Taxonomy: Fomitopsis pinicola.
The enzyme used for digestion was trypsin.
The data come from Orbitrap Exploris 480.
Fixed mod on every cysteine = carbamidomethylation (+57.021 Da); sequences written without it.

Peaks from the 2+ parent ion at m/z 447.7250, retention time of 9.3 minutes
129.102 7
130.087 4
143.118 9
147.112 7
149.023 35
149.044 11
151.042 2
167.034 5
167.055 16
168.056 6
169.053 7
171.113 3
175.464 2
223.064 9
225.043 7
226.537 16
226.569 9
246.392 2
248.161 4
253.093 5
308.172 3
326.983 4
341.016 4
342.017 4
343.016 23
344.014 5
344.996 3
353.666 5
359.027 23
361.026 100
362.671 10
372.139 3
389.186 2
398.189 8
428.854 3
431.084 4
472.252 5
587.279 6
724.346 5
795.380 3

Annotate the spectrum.
147.112,y1
248.161,y2
472.252,y4
587.279,y5
724.346,y6
362.671,y6(2+)
795.380,y7
398.189,y7(2+)
171.113,b2
308.172,b3
129.102,y1-H2O
130.087,y1-NH3
353.666,y6-H2O(2+)
389.186,y7-H2O(2+)
143.118,a2

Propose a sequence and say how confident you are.
#1 VAHDHSTK [very strong, 99%]

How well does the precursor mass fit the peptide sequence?
The error is -0.1 ppm relative to the theoretical m/z of 447.7250.

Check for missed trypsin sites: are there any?
There are none.

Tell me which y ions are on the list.
y1, y2, y4, y5, y6 and y7.

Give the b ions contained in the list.
b2 and b3.